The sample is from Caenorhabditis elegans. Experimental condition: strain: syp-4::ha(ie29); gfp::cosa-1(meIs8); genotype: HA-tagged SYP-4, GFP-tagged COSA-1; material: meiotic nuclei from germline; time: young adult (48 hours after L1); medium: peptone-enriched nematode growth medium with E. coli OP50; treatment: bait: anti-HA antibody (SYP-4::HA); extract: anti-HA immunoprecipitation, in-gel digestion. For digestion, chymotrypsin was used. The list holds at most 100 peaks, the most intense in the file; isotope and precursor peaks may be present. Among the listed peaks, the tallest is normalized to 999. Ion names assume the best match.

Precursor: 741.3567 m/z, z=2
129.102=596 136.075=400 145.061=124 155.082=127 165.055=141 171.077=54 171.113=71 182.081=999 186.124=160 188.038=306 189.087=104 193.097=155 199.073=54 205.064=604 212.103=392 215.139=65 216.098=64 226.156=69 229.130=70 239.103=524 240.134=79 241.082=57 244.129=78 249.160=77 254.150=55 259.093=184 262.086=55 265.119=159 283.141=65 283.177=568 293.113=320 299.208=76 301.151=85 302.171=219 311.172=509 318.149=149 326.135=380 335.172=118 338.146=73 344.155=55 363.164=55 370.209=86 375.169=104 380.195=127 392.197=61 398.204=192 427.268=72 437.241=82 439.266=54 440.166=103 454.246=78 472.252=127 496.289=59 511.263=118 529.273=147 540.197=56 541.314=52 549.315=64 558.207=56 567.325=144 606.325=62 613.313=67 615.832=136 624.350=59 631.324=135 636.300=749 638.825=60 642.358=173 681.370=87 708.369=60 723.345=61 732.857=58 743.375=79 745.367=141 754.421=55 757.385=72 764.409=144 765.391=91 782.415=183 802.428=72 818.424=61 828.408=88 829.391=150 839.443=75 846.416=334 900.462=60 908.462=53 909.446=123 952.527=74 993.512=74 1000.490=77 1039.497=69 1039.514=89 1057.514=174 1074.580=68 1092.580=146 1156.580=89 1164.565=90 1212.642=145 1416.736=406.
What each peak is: 182.08 = y1+, 239.10 = y2+, 326.14 = y3+, 636.30 = y7+, 1164.57 = y12+, 205.06 = b2+, 318.15 = b3+, 375.17 = b4+, 631.32 = b6+, 745.37 = b7+, 846.42 = b8+, 1000.49 = b10+, 1057.51 = b11+, 1156.58 = b12+, 254.15 = b3-CH4SO+, 311.17 = b4-CH4SO+, 439.27 = b5-CH4SO+, 567.33 = b6-CH4SO+, 613.31 = b6-H2O+, 681.37 = b7-CH4SO+, 782.42 = b8-CH4SO+, 828.41 = b8-H2O+, 829.39 = b8-NH3+, 993.51 = b11-CH4SO+, 1039.50 = b11-H2O+, 1092.58 = b12-CH4SO+, 818.42 = a8+, 212.10 = int(PGG), 244.13 = int(GVS), 299.21 = int(LGK), 301.15 = int(GGVS), 344.16 = int(QNT), 398.20 = int(PGGVS), 427.27 = int(LGKQ), 472.25 = int(KQNT), 136.08 = Imm-Y
Top hit: GM[Oxidation]LGKQNTPGGVSGY, 99%
PTMs: oxidation on M2; Calculated monoisotopic mass: 1480.6980 Da; Error: +0.6 ppm; Explained intensity: 51%; Observed mass: 1480.699 Da; Stretches of unproven order: G1-M2, K5-Q6, P9-G10